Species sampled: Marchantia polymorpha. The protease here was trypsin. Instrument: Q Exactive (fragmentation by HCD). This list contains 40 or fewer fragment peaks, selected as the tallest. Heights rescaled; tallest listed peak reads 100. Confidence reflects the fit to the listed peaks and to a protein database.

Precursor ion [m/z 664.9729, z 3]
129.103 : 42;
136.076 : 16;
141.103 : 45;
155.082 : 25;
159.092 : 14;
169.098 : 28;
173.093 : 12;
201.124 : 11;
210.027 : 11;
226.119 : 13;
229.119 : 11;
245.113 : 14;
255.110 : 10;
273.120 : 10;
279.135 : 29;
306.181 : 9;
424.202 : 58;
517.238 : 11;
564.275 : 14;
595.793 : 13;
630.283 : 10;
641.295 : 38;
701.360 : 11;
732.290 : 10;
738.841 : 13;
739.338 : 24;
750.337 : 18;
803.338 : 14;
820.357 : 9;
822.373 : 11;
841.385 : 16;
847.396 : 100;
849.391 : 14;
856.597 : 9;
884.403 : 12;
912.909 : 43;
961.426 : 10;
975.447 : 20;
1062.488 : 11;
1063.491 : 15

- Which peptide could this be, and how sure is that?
  1. APGSGFGGGDKSGAPGEYRPE: almost certain, 99%

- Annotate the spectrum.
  {"136.08": "immonium Y", "141.10": "a2", "155.08": "int. PG", "169.10": "b2", "226.12": "b3", "245.11": "y2", "424.20": "y7^2", "517.24": "b6", "564.28": "y4", "595.79": "y11^2", "641.30": "y20^3", "738.84": "y15^2", "750.34": "y6", "803.34": "b10", "847.40": "y7", "884.40": "y18^2", "912.91": "y19^2", "961.43": "y20^2", "975.45": "y9", "1062.49": "y10"}